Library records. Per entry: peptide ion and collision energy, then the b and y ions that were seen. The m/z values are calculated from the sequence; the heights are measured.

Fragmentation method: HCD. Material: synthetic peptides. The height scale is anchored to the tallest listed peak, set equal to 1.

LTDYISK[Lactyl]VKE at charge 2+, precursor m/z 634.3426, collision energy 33
- 148.060,0.031 <y1+>
- 215.139,0.459 <b2+>
- 276.155,0.577 <y2+>
- 330.166,0.465 <b3+>
- 375.224,0.246 <y3+>
- 388.232,0.060 <y6++>
- 493.229,0.161 <b4+>
- 575.340,0.216 <y4+>
- 662.372,1.000 <y5+>
- 775.456,0.575 <y6+>
- 893.461,0.032 <b7+>
- 938.519,0.410 <y7+>
- 1053.546,0.798 <y8+>
- 1154.594,0.372 <y9+>

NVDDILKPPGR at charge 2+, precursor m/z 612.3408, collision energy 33
- 175.119,0.118 <y1+>
- 214.119,0.207 <b2+>
- 232.140,0.100 <y2+>
- 277.674,0.011 <y5++>
- 329.146,0.048 <b3+>
- 329.193,0.056 <y3+>
- 334.216,0.012 <y6++>
- 390.758,0.027 <y7++>
- 426.246,1.000 <y4+>
- 444.173,0.285 <b4+>
- 448.272,0.052 <y8++>
- 496.774,0.007 <b9++>
- 505.785,0.087 <y9++>
- 554.341,0.318 <y5+>
- 557.257,0.102 <b5+>
- 667.425,0.398 <y6+>
- 670.341,0.038 <b6+>
- 780.509,0.140 <y7+>
- 895.536,0.111 <y8+>
- 992.541,0.015 <b9+>
- 1010.563,0.416 <y9+>

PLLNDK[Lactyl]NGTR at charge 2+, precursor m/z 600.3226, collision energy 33
- 175.119,0.084 <y1+>
- 211.144,0.522 <b2+>
- 276.167,0.019 <y2+>
- 324.228,0.070 <b3+>
- 333.188,0.057 <y3+>
- 438.271,0.027 <b4+>
- 438.712,0.010 <y7++>
- 447.231,0.084 <y4+>
- 495.254,0.017 <y8++>
- 551.796,0.017 <y9++>
- 553.298,0.031 <b5+>
- 647.347,0.251 <y5+>
- 762.374,0.177 <y6+>
- 876.417,0.662 <y7+>
- 989.501,1.000 <y8+>
- 1102.585,0.360 <y9+>